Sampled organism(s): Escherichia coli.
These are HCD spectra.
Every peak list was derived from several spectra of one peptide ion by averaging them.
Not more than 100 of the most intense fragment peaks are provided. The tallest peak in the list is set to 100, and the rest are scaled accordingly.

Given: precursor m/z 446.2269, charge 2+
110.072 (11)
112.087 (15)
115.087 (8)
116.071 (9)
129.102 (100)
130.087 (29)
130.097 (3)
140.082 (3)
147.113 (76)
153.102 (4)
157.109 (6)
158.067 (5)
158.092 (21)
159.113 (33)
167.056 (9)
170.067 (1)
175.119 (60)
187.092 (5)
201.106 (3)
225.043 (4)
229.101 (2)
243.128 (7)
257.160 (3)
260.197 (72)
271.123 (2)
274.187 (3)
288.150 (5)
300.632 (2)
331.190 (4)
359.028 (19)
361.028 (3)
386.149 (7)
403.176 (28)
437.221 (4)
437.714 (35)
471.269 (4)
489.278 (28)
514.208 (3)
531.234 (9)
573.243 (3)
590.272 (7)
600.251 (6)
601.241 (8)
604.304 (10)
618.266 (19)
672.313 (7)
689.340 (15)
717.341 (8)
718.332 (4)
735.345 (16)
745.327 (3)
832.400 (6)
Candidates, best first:
1. RMDQSVR (99%)
Theoretical neutral mass: 890.4392 Da; Share of listed intensity explained: 43%; Bond coverage: 6 of 6
Peaks accounted for:
175.12  y1
437.71  p-NH3²⁺
489.28  y4
403.18  b3
158.09  y1-NH3
618.27  b5
735.35  y6
689.34  a6
112.09  imm. R-NH3
604.30  y5
531.23  b4
717.34  b6
601.24  b5-NH3
386.15  b3-NH3
590.27  a5
157.11  y1-H2O
600.25  b5-H2O
288.15  b2
718.33  b6+i
437.22  p-H2O²⁺
471.27  y4-H2O
257.16  y2-NH3
514.21  b4-NH3
274.19  y2
271.12  b2-NH3
300.63  b5-H2O²⁺